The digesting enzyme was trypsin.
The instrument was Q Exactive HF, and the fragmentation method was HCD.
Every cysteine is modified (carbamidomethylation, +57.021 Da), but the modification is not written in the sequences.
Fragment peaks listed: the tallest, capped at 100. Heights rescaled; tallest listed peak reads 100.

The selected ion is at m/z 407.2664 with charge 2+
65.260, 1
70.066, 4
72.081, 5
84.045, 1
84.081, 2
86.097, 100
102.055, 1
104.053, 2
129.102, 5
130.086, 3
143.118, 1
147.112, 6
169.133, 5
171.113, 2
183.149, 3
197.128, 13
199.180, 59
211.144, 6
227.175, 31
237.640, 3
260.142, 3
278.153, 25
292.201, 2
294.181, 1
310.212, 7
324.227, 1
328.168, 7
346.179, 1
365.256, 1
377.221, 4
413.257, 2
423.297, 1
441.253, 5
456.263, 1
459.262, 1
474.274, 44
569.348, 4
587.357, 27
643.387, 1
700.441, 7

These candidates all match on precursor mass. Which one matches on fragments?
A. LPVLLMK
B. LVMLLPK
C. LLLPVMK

LLLPVMK (C). Count of matched b and y ions: 6 for A, 2 for B and 9 for C.

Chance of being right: 0.99
What each peak is: 70.066 imm. P; 72.081 imm. V; 84.081 imm. K-NH3; 86.097 imm. L/I; 104.053 imm. M; 129.102 y1-H2O; 130.086 y1-NH3; 147.112 y1; 169.133 PV-CO internal; 183.149 LP-CO internal; 197.128 PV internal; 199.180 a2; 211.144 LP internal; 227.175 b2; 237.640 y4++; 260.142 y2-H2O; 278.153 y2; 294.181 y5++; 310.212 LPV internal; 324.227 LLP internal; 328.168 PVM internal; 377.221 y3; 423.297 LLPV internal; 441.253 LPVM internal; 456.263 y4-H2O; 474.274 y4; 587.357 y5; 700.441 y6